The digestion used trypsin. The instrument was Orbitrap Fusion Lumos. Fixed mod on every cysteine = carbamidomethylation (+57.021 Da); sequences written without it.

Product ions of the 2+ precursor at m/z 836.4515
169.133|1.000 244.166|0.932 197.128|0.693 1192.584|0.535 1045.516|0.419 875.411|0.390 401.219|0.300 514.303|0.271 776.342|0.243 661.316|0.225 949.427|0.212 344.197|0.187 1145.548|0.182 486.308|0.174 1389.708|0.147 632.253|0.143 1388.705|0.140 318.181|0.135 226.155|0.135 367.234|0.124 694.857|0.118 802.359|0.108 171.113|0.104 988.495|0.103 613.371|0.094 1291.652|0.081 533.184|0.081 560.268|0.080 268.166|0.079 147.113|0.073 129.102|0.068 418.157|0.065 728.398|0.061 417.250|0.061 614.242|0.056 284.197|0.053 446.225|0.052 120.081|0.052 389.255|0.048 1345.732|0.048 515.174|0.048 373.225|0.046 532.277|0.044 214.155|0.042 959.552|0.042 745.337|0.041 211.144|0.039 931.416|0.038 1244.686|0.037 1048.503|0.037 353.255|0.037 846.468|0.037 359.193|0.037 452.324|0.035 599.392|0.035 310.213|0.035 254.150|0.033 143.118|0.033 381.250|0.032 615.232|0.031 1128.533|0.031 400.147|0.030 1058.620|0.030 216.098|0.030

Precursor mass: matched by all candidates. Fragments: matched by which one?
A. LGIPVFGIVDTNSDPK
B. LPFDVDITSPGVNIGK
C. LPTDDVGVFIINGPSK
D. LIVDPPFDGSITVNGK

Answer: A

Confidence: 0.99
Explained peaks:
m/z 120.081: imm. F
m/z 129.102: y1-18
m/z 143.118: a2
m/z 147.113: y1
m/z 169.133: int(PV-28)
m/z 171.113: b2
m/z 197.128: int(PV)
m/z 211.144: int(IP)
m/z 216.098: int(TN)
m/z 226.155: y2-18
m/z 244.166: y2
m/z 268.166: int(GIP)
m/z 284.197: b3
m/z 310.213: int(IPV)
m/z 318.181: int(FGI)
m/z 344.197: int(PVF)
m/z 353.255: a4
m/z 359.193: y3
m/z 367.234: int(GIPV)
m/z 381.250: b4
m/z 401.219: int(PVFG)
m/z 417.250: int(VFGI)
m/z 418.157: int(DTNS)
m/z 446.225: y4
m/z 514.303: int(PVFGI)
m/z 560.268: y5
m/z 613.371: int(PVFGIV)
m/z 661.316: y6
m/z 694.857: y13^2
m/z 776.342: y7
m/z 875.411: y8
m/z 988.495: y9
m/z 1045.516: y10
m/z 1192.584: y11
m/z 1291.652: y12
m/z 1388.705: y13
m/z 1389.708: y13 M+1